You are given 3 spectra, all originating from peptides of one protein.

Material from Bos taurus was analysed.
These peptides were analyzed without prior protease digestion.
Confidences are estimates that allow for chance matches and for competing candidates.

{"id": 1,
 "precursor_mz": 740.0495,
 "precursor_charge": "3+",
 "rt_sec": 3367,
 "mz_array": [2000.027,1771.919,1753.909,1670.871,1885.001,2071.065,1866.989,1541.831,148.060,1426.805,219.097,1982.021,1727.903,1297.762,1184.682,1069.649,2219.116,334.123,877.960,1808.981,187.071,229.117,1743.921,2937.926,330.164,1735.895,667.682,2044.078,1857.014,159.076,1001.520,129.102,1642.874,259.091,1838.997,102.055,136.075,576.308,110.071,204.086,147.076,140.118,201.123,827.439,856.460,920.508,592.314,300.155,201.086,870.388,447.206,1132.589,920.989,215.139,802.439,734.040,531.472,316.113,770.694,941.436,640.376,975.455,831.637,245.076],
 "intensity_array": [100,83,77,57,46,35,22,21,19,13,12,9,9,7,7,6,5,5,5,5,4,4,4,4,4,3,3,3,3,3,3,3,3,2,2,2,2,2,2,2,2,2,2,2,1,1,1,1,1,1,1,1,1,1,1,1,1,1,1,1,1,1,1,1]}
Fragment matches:
- 148.060: y1 +E
- 219.097: y2 +A
- 334.123: y3 +D
- 447.206: y4 +I
- 1069.649: b9
- 1184.682: b10 +D
- 1297.762: b11 +L
- 1426.805: b12 +E
- 1541.831: b13 +D
- 1670.871: b14 +E
- 1771.919: b15 +T
- 1885.001: b16 +I
- 2000.027: b17 +D
- 2071.065: b18 +A
- 201.086: y2-H2O
- 316.113: y3-H2O
- 640.376: b11-H2O++
- 1753.909: b15-H2O
- 1866.989: b16-H2O
- 1982.021: b17-H2O
- 1642.874: a14
- 1743.921: a15
- 1857.014: a16
- 734.040: parent-H2O+++
- 159.076: int. DA-CO
- 187.071: int. DA
- 201.123: int. DL-CO
- 215.139: int. TI
- 229.117: int. DL
- 245.076: int. ED
- 300.155: int. IDA
- 330.164: int. TID
- 102.055: E immonium
Suggested sequence: AIRKKMDLIDLEDETIDAE, 99%

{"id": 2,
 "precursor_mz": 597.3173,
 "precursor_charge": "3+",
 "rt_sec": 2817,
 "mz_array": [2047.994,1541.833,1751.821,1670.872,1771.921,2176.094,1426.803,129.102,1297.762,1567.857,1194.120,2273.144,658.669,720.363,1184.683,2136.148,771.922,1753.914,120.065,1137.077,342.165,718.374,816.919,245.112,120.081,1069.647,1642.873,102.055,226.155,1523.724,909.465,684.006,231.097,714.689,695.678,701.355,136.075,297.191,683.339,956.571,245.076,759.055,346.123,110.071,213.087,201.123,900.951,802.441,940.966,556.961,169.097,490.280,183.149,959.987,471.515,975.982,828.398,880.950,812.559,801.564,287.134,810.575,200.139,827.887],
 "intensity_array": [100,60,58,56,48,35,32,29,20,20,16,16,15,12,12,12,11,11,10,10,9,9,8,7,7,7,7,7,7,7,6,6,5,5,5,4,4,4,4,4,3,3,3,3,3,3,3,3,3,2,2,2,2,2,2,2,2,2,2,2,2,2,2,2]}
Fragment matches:
- 120.065: y1 +T
- 956.571: b8
- 1069.647: b9 +I
- 1184.683: b10 +D
- 1297.762: b11 +L
- 1426.803: b12 +E
- 1541.833: b13 +D
- 1670.872: b14 +E
- 102.055: y1-H2O
- 231.097: y2-H2O
- 346.123: y3-H2O
- 1642.873: a14
Suggested sequence: AIRKKMDLIDLEDET, 99%
Probable co-eluting peptide: LPKPAKPMSQMRMATPMLMRA [z=4] - y4 490.280, y6 718.374, y13 1523.724, y15 1751.821, y18 2047.994, y19 2176.094, y20 2273.144

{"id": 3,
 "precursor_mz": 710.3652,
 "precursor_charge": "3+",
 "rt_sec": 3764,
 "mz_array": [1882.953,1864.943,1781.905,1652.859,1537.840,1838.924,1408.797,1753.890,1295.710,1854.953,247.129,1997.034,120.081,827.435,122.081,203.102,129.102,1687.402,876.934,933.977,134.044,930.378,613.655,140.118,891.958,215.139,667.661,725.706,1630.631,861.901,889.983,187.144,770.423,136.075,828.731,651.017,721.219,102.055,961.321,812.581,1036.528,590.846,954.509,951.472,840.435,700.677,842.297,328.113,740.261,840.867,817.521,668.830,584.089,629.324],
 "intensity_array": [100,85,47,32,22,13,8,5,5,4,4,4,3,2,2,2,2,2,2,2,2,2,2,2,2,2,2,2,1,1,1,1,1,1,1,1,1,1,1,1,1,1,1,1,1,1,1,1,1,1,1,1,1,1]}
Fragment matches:
- 134.044: y1 +D
- 247.129: y2 +I
- 954.509: b8
- 590.846: b10++ +LI
- 1295.710: b11 +D
- 1408.797: b12 +L
- 1537.840: b13 +E
- 1652.859: b14 +D
- 1781.905: b15 +E
- 1882.953: b16 +T
- 1864.943: b16-H2O
- 1854.953: a16
- 187.144: int. TI-CO
- 215.139: int. TI
- 102.055: E immonium
Suggested sequence: (-17.03)-QAIRKKMDLIDLEDETID, 99%

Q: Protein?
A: Transitional endoplasmic reticulum ATPase (VCP, Q3ZBT1).

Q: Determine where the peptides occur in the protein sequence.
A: QAIRKKMDLIDLEDETID (421-438), AIRKKMDLIDLEDET (422-436), AIRKKMDLIDLEDETIDAE (422-440).

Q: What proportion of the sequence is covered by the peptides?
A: 2% (20 of 806 residues).